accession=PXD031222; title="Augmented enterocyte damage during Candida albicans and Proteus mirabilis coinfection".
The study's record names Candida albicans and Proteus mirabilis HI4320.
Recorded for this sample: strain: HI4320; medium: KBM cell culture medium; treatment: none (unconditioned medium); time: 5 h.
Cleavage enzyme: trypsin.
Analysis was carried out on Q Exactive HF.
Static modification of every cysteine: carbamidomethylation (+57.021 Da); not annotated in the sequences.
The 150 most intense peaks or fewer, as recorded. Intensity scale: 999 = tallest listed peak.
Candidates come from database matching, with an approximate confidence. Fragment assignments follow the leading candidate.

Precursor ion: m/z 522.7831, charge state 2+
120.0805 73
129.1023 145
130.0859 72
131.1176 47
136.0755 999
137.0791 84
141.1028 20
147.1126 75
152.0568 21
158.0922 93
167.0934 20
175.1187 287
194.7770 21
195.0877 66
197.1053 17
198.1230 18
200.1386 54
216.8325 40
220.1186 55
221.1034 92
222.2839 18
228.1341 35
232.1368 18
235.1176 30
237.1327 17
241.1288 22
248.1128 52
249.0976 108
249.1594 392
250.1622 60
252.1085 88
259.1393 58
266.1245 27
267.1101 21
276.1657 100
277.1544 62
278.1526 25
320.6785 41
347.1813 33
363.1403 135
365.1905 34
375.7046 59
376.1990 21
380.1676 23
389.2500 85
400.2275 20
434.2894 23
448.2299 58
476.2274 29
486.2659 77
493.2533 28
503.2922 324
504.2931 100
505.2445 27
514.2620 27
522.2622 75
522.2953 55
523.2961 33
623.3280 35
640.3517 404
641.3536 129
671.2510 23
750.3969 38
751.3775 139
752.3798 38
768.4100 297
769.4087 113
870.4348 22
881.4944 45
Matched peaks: {"175.1187": "y1+", "276.1657": "y2+", "389.2500": "y3+", "503.2922": "y4+", "640.3517": "y5+", "320.6785": "y5++", "768.4100": "y6+", "881.4944": "y7+", "277.1544": "b2+", "158.0922": "y1-NH3+", "486.2659": "y4-NH3+", "623.3280": "y5-NH3+", "750.3969": "y6-H2O+", "375.7046": "y6-H2O++", "376.1990": "b6-H2O++", "249.1594": "a2+", "200.1386": "internal-NI-CO", "228.1341": "internal-NI", "252.1085": "internal-HN", "266.1245": "internal-QH", "365.1905": "internal-HNI", "380.1676": "internal-QHN", "493.2533": "internal-LQHN", "136.0755": "immonium Y", "137.0791": "immonium Y isotope", "250.1622": "a2+ isotope", "504.2931": "y4+ isotope", "641.3536": "y5+ isotope", "769.4087": "y6+ isotope"}
Assignment: YLQHNITR, probability 0.99
PTMs: none
Monoisotopic mass: 1043.5512 Da
Precursor mass error: +0.4 ppm
Intensity explained: 69%
Protein match: UPF0597 protein PMI0145 (PMI0145, B4EU83)